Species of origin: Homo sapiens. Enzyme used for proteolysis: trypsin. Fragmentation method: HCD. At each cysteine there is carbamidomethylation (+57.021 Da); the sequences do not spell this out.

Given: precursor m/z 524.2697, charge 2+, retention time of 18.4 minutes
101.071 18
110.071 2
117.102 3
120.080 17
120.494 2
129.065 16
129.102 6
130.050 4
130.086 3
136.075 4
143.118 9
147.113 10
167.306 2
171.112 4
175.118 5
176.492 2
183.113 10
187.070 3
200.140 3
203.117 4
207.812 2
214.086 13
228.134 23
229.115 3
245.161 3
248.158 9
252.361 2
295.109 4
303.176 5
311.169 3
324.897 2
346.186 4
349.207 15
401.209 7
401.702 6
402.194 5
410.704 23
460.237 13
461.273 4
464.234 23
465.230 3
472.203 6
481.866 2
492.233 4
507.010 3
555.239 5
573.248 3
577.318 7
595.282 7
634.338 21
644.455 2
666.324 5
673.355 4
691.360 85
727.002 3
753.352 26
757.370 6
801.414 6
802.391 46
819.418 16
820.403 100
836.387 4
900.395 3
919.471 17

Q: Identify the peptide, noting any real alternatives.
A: GAVQ(+0.98)GGLDTTK
Estimated probability: 99%
Lower-ranked matches: none found

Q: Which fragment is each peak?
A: 147.113 (y1) | 248.158 (y2) | 349.207 (y3) | 464.234 (y4) | 577.318 (y5) | 634.338 (y6) | 691.360 (y7) | 346.186 (y7++) | 820.403 (y8) | 410.704 (y8++) | 919.471 (y9) | 460.237 (y9++) | 129.065 (b2) | 228.134 (b3) | 129.102 (y1-H2O) | 130.086 (y1-NH3) | 673.355 (y7-H2O) | 802.391 (y8-H2O) | 401.702 (y8-H2O++) | 402.194 (y8-NH3++) | 101.071 (a2) | 200.140 (a3) | 143.118 (int. AV-CO) | 171.112 (int. AV) | 187.070 (int. Q(+0.98)G)

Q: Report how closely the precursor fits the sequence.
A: Taking 524.2695 as the calculated m/z, the error equals +0.4 ppm.

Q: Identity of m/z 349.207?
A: Ion: y3. m/z: 349.207. Corresponds to the last 3 residues (TTK), charge 1+.

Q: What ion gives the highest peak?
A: That peak, m/z 820.403, is y8: the last 8 residues (QGGLDTTK), charge 1+.